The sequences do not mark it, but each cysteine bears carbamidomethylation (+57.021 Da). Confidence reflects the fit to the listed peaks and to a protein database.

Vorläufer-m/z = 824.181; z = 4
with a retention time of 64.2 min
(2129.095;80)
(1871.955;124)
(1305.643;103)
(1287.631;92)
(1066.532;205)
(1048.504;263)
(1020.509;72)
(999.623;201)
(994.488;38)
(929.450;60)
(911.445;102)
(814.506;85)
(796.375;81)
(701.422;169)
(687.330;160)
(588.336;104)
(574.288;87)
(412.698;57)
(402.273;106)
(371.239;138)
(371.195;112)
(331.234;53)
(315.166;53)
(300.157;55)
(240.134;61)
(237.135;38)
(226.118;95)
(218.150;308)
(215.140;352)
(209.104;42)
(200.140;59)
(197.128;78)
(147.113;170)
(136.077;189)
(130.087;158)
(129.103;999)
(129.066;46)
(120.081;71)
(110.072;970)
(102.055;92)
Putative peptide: EIKGSDEVAHVASVSANNDEEIGKILADAIAK
Match probability: 0.90
Runners-up: none close
Mods: none
Calculated mass: 3292.6787 Da
Backbone bonds with an ion: 12 of 31
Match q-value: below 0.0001
From protein: Chaperonin GroEL (groL, A0A0B7GQ81)
Residues: 136-167
Order taken from the database: E1-A9, A12-V14, S15-I22, G23-K24, A27-D28
Ion assignments: 102.055 is a1, 110.072 is Imm-H, 129.103 is y1-H2O, 130.087 is y1-NH3, 147.113 is y1, 200.140 is y2-H2O, 209.104 is int. AH, 215.140 is a2, 218.150 is y2, 237.135 is int. HV, 300.157 is int. EVA, 331.234 is y3, 371.195 is int. LADA, 402.273 is y4, 574.288 is b11-H2O++, 588.336 is y6, 701.422 is y7, 814.506 is y8, 911.445 is b9-H2O, 929.450 is b9, 999.623 is y10, 1048.504 is b10-H2O, 1066.532 is b10, 1305.643 is b13-H2O, 1871.955 is y18, 2129.095 is y21

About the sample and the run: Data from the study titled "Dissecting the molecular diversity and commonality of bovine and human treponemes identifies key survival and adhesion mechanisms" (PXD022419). Experimental condition: material: cell pellet. Proteolysis was carried out with trypsin. Mass spectrometer: Q Exactive.